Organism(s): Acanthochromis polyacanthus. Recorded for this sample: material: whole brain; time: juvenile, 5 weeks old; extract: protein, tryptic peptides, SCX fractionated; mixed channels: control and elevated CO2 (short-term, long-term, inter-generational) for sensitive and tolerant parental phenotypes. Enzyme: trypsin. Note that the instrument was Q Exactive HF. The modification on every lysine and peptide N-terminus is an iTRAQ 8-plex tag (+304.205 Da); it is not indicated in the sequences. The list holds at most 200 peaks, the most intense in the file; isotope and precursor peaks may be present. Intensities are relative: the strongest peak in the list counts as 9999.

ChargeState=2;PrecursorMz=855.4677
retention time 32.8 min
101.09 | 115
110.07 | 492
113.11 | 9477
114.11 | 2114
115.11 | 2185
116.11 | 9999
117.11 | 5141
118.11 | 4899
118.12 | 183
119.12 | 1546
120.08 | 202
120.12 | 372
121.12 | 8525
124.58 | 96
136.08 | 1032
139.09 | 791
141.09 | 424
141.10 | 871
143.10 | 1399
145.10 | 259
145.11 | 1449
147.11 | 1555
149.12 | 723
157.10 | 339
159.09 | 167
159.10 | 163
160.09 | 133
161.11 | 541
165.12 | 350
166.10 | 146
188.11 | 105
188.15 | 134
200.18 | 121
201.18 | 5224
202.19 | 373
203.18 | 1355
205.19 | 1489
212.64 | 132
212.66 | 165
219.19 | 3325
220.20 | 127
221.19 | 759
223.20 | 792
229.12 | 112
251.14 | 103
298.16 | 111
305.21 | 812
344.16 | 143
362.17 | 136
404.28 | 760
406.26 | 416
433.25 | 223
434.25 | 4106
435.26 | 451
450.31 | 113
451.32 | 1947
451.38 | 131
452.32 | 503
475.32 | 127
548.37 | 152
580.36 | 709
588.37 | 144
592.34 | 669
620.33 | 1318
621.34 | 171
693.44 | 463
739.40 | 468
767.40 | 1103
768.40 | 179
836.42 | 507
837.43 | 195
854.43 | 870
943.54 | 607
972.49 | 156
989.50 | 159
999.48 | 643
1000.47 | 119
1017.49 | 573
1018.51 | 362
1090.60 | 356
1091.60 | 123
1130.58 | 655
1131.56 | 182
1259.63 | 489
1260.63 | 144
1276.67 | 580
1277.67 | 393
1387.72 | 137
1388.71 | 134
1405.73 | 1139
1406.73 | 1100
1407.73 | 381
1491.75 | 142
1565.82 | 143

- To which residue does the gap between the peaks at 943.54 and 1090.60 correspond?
  The step is 147.06; phenylalanine (F) has residue mass 147.07 and matches it.

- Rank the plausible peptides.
  * EWFSYLEK | 99%

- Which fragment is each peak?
  451.32 = y(1)+; 580.36 = y(2)+; 693.44 = y(3)+; 943.54 = y(5)+; 1090.60 = y(6)+; 1276.67 = y(7)+; 434.25 = b(1)+; 620.33 = b(2)+; 767.40 = b(3)+; 1017.49 = b(5)+; 1130.58 = b(6)+; 1259.63 = b(7)+; 836.42 = b(4)-H2O+; 999.48 = b(5)-H2O+; 406.26 = a(1)+; 592.34 = a(2)+; 739.40 = a(3)+; 989.50 = a(5)+; 136.08 = immonium Y; 159.09 = immonium W; 305.21 = cleaved tag; 113.11 = reporter ion; 114.11 = reporter ion; 115.11 = reporter ion; 116.11 = reporter ion; 117.11 = reporter ion; 118.11 = reporter ion; 118.12 = reporter ion; 119.12 = reporter ion; 120.12 = reporter ion; 121.12 = reporter ion; 435.26 = b(1)+ isotope; 452.32 = y(1)+ isotope; 621.34 = b(2)+ isotope; 768.40 = b(3)+ isotope; 837.43 = b(4)-H2O+ isotope; 1091.60 = y(6)+ isotope; 1260.63 = b(7)+ isotope; 1277.67 = y(7)+ isotope

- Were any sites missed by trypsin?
  There are none.